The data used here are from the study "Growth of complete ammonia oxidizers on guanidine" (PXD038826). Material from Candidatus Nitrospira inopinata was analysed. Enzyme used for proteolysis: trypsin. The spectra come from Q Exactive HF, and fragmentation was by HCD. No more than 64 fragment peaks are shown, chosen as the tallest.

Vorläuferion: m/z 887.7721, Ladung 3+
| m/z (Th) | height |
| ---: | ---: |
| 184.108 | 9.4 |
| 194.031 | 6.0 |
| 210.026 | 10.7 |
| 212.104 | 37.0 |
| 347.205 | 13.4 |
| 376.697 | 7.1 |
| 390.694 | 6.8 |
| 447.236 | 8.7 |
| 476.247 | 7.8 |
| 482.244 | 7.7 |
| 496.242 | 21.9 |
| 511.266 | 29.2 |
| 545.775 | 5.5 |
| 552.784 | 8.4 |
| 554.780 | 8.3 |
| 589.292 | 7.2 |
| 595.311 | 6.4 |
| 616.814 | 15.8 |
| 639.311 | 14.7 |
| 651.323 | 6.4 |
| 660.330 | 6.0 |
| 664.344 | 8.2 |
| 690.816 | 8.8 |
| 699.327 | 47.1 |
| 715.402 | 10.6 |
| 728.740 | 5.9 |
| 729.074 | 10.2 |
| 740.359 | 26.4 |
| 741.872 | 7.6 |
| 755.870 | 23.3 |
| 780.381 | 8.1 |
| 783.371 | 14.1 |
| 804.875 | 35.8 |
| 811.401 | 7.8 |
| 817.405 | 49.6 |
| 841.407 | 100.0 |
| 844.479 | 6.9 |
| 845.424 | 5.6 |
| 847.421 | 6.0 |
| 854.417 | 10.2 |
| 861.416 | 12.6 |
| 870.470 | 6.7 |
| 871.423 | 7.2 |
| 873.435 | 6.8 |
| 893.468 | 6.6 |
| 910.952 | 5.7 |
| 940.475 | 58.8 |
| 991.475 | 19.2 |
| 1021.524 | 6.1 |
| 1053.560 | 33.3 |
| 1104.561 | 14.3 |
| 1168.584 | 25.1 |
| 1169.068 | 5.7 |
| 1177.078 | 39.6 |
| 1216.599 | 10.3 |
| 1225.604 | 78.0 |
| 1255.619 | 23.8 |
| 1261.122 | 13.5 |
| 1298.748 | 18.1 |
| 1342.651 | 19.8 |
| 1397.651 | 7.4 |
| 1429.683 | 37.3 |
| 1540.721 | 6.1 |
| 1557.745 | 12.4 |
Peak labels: 347.205 -> y3 +ATR, 476.247 -> y4 +E, 639.311 -> y5 +Y, 740.359 -> y6 +T, 841.407 -> y7 +T, 940.475 -> y8 +V, 1053.560 -> y9 +L, 1168.584 -> y10 +D, 1255.619 -> y11 +S, 1342.651 -> y12 +S, 1429.683 -> y13 +S, 1557.745 -> y14 +Q, 1177.078 -> y20 2+, 1225.604 -> y21 2+ +P, 817.405 -> y21 3+, 1261.122 -> y22 2+ +A, 212.104 -> b2 +[+43.0058]-PA, 854.417 -> b7, 991.475 -> b8 +H, 496.242 -> b8 2+, 1104.561 -> b9 +L, 552.784 -> b9 2+, 616.814 -> b10 2+ +Q, 660.330 -> b11 2+ +S, 804.875 -> b14 2+ +SSD, 861.416 -> b15 2+ +L, 910.952 -> b16 2+ +V, 1540.721 -> y14-NH3, 1216.599 -> y21-H2O 2+, 651.323 -> b11-H2O 2+, 184.108 -> a2, 780.381 -> int PPYREH
Top candidate: [+43.0058]-PAPPYREHLQSSSDLVTTYEATR
Confidence: moderate
Observed mass: 2660.294 Da